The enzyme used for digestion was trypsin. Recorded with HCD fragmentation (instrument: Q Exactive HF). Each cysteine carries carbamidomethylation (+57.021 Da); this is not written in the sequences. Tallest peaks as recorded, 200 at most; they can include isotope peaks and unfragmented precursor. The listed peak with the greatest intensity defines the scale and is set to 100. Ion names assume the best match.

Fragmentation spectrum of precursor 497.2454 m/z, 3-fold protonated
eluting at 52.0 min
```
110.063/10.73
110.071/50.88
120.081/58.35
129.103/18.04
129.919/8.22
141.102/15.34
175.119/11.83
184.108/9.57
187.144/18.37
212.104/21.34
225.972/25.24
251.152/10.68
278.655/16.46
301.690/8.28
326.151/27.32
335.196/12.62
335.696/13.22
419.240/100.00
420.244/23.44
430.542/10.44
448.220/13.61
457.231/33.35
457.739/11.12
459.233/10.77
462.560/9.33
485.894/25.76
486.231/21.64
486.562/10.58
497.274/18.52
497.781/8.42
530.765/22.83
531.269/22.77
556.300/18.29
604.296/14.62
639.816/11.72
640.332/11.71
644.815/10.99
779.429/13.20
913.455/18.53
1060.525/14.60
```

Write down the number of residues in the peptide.
It has 12 residues.

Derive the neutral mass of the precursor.
1488.714 Da, i.e. (m/z − 1.00728) × 3.

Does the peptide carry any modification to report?
No.

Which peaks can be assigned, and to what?
175.119 is y1 +R, 419.240 is y3 +PF, 556.300 is y4 +H, 278.655 is y4(2+), 335.196 is y5(2+) +L, 913.455 is y7 +ED, 457.231 is y7(2+), 1060.525 is y8 +F, 530.765 is y8(2+), 604.296 is y9(2+) +F, 639.816 is y10(2+) +A, 459.233 is y11(3+) +P, 212.104 is b2 +NP, 184.108 is a2, 251.152 is internal-LH, 110.071 is imm(H), 120.081 is imm(F), 420.244 is y3 13C, 531.269 is y8(2+) 13C

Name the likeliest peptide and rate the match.
#1 NPAFFEDLHPFR, probability 0.99